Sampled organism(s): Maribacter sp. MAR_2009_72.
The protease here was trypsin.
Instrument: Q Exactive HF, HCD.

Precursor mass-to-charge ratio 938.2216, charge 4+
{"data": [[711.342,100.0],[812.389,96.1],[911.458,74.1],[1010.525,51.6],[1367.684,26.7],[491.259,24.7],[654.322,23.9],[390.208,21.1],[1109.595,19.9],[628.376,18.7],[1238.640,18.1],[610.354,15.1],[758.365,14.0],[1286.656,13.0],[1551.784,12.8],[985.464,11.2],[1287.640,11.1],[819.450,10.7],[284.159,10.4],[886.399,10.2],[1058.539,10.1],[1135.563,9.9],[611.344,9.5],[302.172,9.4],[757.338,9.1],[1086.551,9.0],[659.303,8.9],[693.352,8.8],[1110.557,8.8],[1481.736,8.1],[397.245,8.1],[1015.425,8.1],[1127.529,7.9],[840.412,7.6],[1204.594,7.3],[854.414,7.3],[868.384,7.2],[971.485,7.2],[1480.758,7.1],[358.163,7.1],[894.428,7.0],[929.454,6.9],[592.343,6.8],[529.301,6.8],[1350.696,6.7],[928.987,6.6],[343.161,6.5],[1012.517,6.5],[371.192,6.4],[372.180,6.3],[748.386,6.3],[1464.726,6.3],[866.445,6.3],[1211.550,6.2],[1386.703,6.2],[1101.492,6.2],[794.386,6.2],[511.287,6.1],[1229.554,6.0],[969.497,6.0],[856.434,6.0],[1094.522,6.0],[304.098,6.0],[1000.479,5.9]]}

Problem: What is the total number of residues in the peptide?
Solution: 35 amino acid residues.

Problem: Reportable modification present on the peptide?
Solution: No, none to report.

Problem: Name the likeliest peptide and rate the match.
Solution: TVTLNVGASNTLDVQLEEDAQALEEVVVTGYTSQR
ID confidence: high

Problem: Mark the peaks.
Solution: 284.159 b3-18 | 302.172 b3 | 343.161 int(DVQ) | 358.163 int(EEV) | 371.192 int(QLE) | 390.208 y3 | 397.245 b4-18 | 491.259 y4 | 511.287 b5-18 | 529.301 b5 | 610.354 b6-18 | 611.344 b6-17 | 628.376 b6 | 654.322 y5 | 711.342 y6 | 794.386 y7-18 | 812.389 y7 | 894.428 y8-17 | 911.458 y8 | 1010.525 y9 | 1058.539 b11 | 1109.595 y10 | 1238.640 y11 | 1286.656 b13 | 1367.684 y12 | 1480.758 y13 | 1551.784 y14

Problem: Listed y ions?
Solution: y3, y4, y5, y6, y7, y8, y9, y10, y11, y12, y13 and y14.

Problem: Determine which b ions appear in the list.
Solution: b3, b5, b6, b11 and b13.

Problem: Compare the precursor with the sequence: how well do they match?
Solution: A theoretical m/z of 938.2234 puts the error at -1.9 ppm.